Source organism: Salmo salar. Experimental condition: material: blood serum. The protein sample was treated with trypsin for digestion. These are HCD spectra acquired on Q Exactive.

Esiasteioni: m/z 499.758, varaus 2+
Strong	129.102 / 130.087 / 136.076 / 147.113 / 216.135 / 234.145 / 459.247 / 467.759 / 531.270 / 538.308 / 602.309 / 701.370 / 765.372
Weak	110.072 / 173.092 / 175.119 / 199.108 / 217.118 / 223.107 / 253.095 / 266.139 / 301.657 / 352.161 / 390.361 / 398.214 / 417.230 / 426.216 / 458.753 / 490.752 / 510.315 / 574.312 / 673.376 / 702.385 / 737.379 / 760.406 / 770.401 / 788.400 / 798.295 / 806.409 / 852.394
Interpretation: RLM(+15.99)NAYSK
Conf.: 99%
Mods: oxidation on M3; Share of listed intensity explained: 77%; Backbone bonds with an ion: 5 of 7
Ion assignments: 147.113: y1 +K | 234.145: y2 +S | 417.230: b3 +RLM(+15.99) | 531.270: b4 +N | 266.139: b4²⁺ | 602.309: b5 +A | 301.657: b5²⁺ | 765.372: b6 +Y | 852.394: b7 +S | 129.102: y1-H2O | 130.087: y1-NH3 | 216.135: y2-H2O | 217.118: y2-NH3 | 538.308: b5-CH4SO | 701.370: b6-CH4SO | 788.400: b7-CH4SO | 574.312: a5 | 737.379: a6 | 467.759: p-CH4SO²⁺ | 490.752: p-H2O²⁺ | 136.076: immonium Y